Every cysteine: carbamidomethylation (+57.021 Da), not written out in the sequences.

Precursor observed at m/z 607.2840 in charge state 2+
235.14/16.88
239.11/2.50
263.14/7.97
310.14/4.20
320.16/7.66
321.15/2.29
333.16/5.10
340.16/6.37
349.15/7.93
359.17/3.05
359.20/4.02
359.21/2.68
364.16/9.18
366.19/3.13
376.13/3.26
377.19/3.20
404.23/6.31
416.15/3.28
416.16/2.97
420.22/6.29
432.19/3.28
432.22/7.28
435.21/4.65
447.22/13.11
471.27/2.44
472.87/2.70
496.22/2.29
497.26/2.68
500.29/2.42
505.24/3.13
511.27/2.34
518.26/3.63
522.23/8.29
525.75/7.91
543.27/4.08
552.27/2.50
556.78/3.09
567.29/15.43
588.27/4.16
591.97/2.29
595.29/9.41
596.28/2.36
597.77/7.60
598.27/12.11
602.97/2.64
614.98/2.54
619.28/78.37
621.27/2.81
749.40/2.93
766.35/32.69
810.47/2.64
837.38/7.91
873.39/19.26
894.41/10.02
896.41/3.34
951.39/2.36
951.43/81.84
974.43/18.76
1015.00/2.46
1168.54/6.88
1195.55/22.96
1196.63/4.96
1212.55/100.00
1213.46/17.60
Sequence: YVGGAFPSACGK (very high)
Formula: C54H80N14O16S
Monoisotopic mass: 1212.5597 Da
Precursor mass error: -5.2 ppm
Bond coverage: 9 of 11
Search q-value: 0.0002
Protein match: Phosphoenolpyruvate carboxykinase [GTP] (pckG, B2URF0)
Residues: 265-276
Termini: one end was not made by the enzyme
Stretches of unproven order: C10-K12
Peak assignments: {"235.14": "a2", "263.14": "b2", "310.14": "y6 2+", "320.16": "b3", "333.16": "int(GGAF)", "359.17": "b4-H2O", "364.16": "y3", "377.19": "b4", "435.21": "y4", "522.23": "y5", "525.75": "y11 2+", "567.29": "a6", "595.29": "b6", "619.28": "y6", "766.35": "y7", "837.38": "y8", "894.41": "y9", "951.43": "y10"}

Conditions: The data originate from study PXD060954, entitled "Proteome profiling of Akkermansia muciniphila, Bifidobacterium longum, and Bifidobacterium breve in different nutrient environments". Species of origin: Akkermansia muciniphila ATCC BAA-835. The sample: strain: ATCC BAA-835; treatment: monoculture; medium: BHI base medium; material: cell pellet; time: 24 h. Proteins were digested with trypsin. MS used: timsTOF Pro.